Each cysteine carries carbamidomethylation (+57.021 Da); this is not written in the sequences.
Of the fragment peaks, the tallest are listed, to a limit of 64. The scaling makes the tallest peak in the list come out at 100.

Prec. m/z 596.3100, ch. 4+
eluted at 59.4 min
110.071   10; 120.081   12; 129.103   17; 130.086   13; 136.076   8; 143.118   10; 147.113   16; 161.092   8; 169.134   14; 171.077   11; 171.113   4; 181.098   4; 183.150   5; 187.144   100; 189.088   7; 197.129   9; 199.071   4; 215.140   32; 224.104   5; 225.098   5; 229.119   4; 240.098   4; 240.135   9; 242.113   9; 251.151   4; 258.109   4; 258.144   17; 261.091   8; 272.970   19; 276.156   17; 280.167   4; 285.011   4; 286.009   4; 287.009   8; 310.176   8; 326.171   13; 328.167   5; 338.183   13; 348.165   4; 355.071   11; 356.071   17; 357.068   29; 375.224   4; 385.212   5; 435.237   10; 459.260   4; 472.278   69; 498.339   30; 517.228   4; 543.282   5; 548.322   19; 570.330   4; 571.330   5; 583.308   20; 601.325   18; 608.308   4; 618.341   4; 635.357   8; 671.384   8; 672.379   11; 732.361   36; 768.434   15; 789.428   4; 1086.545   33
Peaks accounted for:
  147.113 y1 +K
  276.156 y2 +E
  375.224 y3 +V
  472.278 y4 +P
  601.325 y5 +E
  732.361 y6 +M
  1086.545 y10
  215.140 b2 +TL
  129.103 y1-H2O
  130.086 y1-NH3
  258.144 y2-H2O
  583.308 y5-H2O
  197.129 b2-H2O
  385.212 b4-H2O
  543.282 b6-H2O
  187.144 a2
  161.092 internal TS-CO
  171.077 internal TS-H2O
  189.088 internal TS
  224.104 internal PGS-H2O
  225.098 internal SH
  229.119 internal VE
  242.113 internal PGS
  251.151 internal HL
  261.091 internal ME
  326.171 internal EPV
  338.183 internal ISH
  435.237 internal PISH
  548.322 internal PISHL
  110.071 H immonium
Best candidate: TLTSSATSPISHLPGSLMEPVEK
Probability correct: 90%
Molecular formula: C103H172N26O36S; Calculated mass: 2381.2148 Da; Share of listed intensity explained: 65%; Protein match: FAST kinase domain-containing protein 4 (TBRG4, Q969Z0); Protein positions: 38-60; Observed mass: 2381.211 Da; Order taken from the database: T1-L2, T3-L13, P14-L17

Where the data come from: organism=Homo sapiens. The digest was prepared with trypsin. Which fragmentation method? HCD.